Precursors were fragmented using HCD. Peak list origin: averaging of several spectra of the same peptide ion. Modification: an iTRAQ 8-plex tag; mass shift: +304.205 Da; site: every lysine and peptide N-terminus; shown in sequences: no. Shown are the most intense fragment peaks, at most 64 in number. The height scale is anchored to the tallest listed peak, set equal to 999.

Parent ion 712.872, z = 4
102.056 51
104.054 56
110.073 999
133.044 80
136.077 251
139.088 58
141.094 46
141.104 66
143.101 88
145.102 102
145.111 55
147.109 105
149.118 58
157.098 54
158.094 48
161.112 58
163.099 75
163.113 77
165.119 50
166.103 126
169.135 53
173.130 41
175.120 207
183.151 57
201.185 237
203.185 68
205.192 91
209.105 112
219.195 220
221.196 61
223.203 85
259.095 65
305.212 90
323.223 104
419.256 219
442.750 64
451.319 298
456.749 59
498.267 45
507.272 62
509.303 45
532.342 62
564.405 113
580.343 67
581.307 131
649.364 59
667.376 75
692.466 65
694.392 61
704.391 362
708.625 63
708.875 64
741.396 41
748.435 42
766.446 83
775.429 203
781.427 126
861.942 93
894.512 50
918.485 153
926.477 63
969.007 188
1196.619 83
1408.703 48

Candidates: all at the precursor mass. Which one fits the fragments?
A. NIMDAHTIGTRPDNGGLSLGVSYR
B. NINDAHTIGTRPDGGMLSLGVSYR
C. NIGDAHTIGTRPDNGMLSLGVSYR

C, peptide NIGDAHTIGTRPDNGMLSLGVSYR.

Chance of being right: 0.99
Fragment annotation:
Imm-M	104.054
Imm-H	110.073
Imm-Y	136.077
int GV	157.098
y1-NH3	158.094
y1	175.120
int AH	209.105
whole tag	305.212
b1	419.256
b6(2+)	456.749
b7-H2O(2+)	498.267
b7(2+)	507.272
b2	532.342
y5	581.307
y6	694.392
b4	704.391
precursor-NH3(4+)	708.625
precursor-NH3(4+) iso1	708.875
b5	775.429
y7	781.427
y16(2+)	861.942
y8	894.512
y17(2+)	918.485
y18(2+)	969.007
y11	1196.619
y13	1408.703